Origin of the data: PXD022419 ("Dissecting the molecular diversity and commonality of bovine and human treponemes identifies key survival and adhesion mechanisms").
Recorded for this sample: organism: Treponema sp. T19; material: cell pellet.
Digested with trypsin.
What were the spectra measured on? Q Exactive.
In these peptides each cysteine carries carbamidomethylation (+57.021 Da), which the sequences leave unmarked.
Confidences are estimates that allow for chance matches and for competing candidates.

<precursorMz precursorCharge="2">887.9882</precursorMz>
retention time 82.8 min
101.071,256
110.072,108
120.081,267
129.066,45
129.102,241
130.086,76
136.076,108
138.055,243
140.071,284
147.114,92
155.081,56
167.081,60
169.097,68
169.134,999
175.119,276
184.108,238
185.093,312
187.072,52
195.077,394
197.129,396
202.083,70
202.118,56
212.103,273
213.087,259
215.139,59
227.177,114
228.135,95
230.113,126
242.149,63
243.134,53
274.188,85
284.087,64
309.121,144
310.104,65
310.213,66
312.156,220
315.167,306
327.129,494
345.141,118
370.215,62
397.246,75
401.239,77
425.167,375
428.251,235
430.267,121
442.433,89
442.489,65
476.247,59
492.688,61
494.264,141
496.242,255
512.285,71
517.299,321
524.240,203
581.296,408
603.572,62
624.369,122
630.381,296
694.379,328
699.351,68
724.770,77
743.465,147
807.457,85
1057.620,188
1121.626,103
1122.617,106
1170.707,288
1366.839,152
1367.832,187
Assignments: 147.114 [y1], 494.264 [y4], 581.296 [y5], 694.379 [y6], 807.457 [y7], 1121.626 [y10], 230.113 [b2], 345.141 [b3], 129.102 [y1-H2O], 130.086 [y1-NH3], 430.267 [y4-CH4SO], 517.299 [y5-CH4SO], 630.381 [y6-CH4SO], 743.465 [y7-CH4SO], 1057.620 [y10-CH4SO], 1170.707 [y11-CH4SO], 1366.839 [y13-CH4SO], 212.103 [b2-H2O], 213.087 [b2-NH3], 327.129 [b3-H2O], 425.167 [b4-NH3], 524.240 [b5-NH3], 101.071 [a1], 202.118 [a2], 310.213 [internal PVL], 312.156 [internal DPV], 315.167 [internal LSN], 397.246 [internal PVLS], 401.239 [internal IISS], 428.251 [internal LSNL], 624.369 [internal PVLSNL], 1367.832 [y13-CH4SO M+1]
Possible sequences:
  QTDPVLSNLIISSM(ox)LK	near certain
Modified residues: oxidation on M14 | Chemical formula: C77H135N19O26S | Error: +4.1 ppm | Intensity explained: 53% | Cleavages seen: 8 of 15 | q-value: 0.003 | Source protein: ABC transporter substrate-binding protein PnrA-like domain-containing protein (HMPREF9195_01189, A0AA87NRV4) | Position in protein: 257-272 | Measured neutral mass: 1773.962 Da